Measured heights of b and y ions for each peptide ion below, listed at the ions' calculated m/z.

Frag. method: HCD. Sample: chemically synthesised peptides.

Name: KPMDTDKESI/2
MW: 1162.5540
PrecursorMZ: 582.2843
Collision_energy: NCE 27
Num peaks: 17
132.102 11 y1
219.134 43 y2
226.155 17 b2
357.195 10 b3
472.222 17 b4
473.221 40 b8^2
476.271 13 y4
516.737 60 b9^2
518.237 50 y9^2
573.270 100 b5
688.297 30 b6
692.346 12 y6
807.373 27 y7
816.392 27 b7
938.414 27 y8
945.435 27 b8
1035.466 83 y9

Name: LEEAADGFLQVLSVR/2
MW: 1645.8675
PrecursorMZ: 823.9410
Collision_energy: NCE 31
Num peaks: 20
175.119 40 y1
243.134 100 b2
274.187 9 y2
361.219 55 y3
372.177 50 b3
443.214 28 b4
474.303 39 y4
514.251 11 b5
573.372 33 y5
629.278 6 b6
686.299 5 b7
701.430 52 y6
814.515 66 y7
833.368 8 b8
961.583 26 y8
1018.604 84 y9
1133.631 98 y10
1204.668 68 y11
1275.706 45 y12
1404.748 23 y13

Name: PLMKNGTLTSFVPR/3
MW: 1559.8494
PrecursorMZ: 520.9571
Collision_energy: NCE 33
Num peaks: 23
175.119 19 y1
186.124 4 y3^2
211.144 29 b2
272.172 33 y2
342.185 4 b3
371.240 27 y3
410.240 4 y7^2
428.241 4 b8^2
518.309 51 y4
522.281 13 b10^2
584.323 8 b5
605.341 100 y5
610.343 14 y11^2
641.344 14 b6
645.350 4 b12^2
675.864 12 y12^2
706.388 86 y6
732.406 8 y13^2
742.392 15 b7
819.472 17 y7
855.476 8 b8
977.541 7 y9
1091.584 13 y10

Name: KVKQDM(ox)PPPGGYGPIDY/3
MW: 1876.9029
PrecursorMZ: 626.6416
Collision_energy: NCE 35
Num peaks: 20
182.081 100 y1
228.171 2 b2
297.108 49 y2
356.266 2 b3
422.223 1 b7^2
470.750 3 b8^2
507.245 2 y4
547.787 1 b10^2
576.298 16 b11^2
599.351 4 b5
657.829 6 b12^2
686.340 37 b13^2
734.866 5 b14^2
746.387 7 b6
791.408 2 b15^2
843.439 2 b7
848.922 5 b16^2
875.411 1 y16^2
1314.651 1 b12
1371.673 2 b13

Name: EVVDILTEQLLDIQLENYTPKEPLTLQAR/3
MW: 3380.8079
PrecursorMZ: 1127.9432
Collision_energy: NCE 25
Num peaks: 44
175.119 6 y1
229.118 47 b2
246.156 3 y2
328.187 26 b3
374.215 6 y3
443.214 70 b4
487.299 4 y4
528.314 26 y9^2
556.298 64 b5
576.840 9 y10^2
588.346 5 y5
627.364 10 y11^2
669.382 27 b6
708.896 4 y12^2
765.917 10 y13^2
770.429 12 b7
798.483 35 y7
830.439 7 y14^2
886.981 14 y15^2
899.472 11 b8
927.526 12 y8
951.010 26 y16^2
1007.552 34 y17^2
1027.531 14 b9
1065.066 64 y18^2
1121.608 85 y19^2
1140.615 15 b10
1152.674 38 y10
1178.150 50 y20^2
1242.179 53 y21^2
1253.699 18 b11
1253.721 18 y11
1306.700 50 y22^2
1357.224 100 y23^2
1368.726 2 b12
1413.766 73 y24^2
1416.785 7 y12
1470.308 9 y25^2
1527.822 16 y26^2
1530.828 7 y13
1577.356 7 y27^2
1659.870 6 y14
1772.954 4 y15
1901.013 3 y16

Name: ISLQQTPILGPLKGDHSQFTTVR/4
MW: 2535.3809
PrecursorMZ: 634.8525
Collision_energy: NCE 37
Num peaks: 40
175.119 26 y1
201.123 50 b2
274.187 4 y2
314.207 2 b3
375.235 6 y3
442.266 3 b4
476.283 18 y4
488.254 10 y8^2
495.932 5 y13^3
514.939 10 y14^3
552.634 8 y15^3
570.325 3 b5
574.278 11 y10^2
590.328 3 y16^3
622.679 18 y17^3
623.351 38 y5
638.326 38 y11^2
656.362 5 y18^3
671.372 8 b6
687.709 7 b19^3
694.868 8 y12^2
721.392 2 b20^3
743.394 45 y13^2
751.410 18 y6
768.425 4 b7
771.905 100 y14^2
828.447 82 y15^2
838.442 31 y7
884.989 16 y16^2
933.515 71 y17^2
975.501 37 y8
984.039 13 y18^2
1031.060 4 b19^2
1048.068 3 y19^2
1090.528 10 y9
1147.549 54 y10
1275.644 14 y11
1388.728 4 y12
1485.781 5 y13
1542.802 9 y14

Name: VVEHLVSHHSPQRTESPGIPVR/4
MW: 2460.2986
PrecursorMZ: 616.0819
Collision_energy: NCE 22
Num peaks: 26
175.119 2 y1
199.144 11 b2
319.703 3 y6^2
328.187 2 b3
371.240 3 y3
451.248 1 b8^2
465.246 2 b4
519.778 12 b9^2
520.946 19 y14^3
563.294 20 b10^2
566.633 2 y15^3
578.330 3 b5
579.632 2 b15^3
595.643 3 y16^3
611.820 100 b11^2
628.666 7 y17^3
666.361 7 y18^3
668.870 29 y12^2
697.696 4 b19^3
712.047 14 y19^3
712.386 37 y13^2
725.430 1 y7
755.061 37 y20^3
780.916 4 y14^2
788.084 4 y21^3
901.489 4 b8

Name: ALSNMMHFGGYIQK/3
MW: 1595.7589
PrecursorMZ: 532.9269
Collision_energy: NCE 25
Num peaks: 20
147.113 1 y1
185.128 11 b2
272.160 1 b3
275.171 2 y2
388.255 1 y3
406.719 1 y7^2
475.248 3 y8^2
540.768 4 y9^2
551.319 1 y4
606.289 4 y10^2
608.340 1 y5
663.310 8 y11^2
665.362 3 y6
706.826 100 y12^2
763.368 6 y13^2
812.430 4 y7
949.489 3 y8
1080.530 1 y9
1209.518 1 b11
1211.570 1 y10

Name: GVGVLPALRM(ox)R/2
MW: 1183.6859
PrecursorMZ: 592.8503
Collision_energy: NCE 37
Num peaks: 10
157.097 28 b2
175.119 46 y1
214.119 72 b3
313.187 59 b4
380.218 17 y6^2
426.271 15 b5
436.760 6 y7^2
514.805 4 y9^2
759.429 100 y6
872.513 5 y7